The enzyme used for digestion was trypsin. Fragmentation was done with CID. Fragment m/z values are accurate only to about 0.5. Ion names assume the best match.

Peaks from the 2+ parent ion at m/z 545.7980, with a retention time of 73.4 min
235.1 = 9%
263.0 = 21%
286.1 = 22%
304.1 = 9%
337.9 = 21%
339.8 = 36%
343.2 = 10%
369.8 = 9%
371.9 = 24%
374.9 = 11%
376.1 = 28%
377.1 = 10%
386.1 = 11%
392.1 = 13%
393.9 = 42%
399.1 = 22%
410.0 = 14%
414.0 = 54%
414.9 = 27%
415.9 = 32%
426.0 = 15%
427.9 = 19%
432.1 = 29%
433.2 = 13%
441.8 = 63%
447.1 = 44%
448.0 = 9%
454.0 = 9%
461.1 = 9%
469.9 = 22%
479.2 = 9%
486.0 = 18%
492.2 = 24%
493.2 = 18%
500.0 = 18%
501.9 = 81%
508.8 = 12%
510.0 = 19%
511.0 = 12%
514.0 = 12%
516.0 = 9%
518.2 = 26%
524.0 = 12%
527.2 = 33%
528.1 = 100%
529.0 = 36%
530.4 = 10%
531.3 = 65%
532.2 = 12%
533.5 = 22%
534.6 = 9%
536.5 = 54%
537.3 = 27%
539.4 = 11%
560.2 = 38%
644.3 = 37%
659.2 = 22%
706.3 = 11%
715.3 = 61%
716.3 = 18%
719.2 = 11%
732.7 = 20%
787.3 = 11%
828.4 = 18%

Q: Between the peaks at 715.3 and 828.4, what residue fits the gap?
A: A gap of 113.1 fits leucine or isoleucine (L/I), residue mass 113.1.

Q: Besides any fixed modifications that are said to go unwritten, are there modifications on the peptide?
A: Modifications to report: none.

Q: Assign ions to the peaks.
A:
mz,ion
235.1,a2
263.0,b2
304.1,y2
376.1,b3
377.1,b3 isotope
432.1,y3
447.1,b4
448.0,b4 isotope
531.3,y4
532.2,y4 isotope
536.5,precursor-H2O²⁺
560.2,b5
644.3,y5
659.2,b6
715.3,y6
716.3,y6 isotope
787.3,b7
828.4,y7

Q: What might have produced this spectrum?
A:
1. DFIAIVQER (0.99)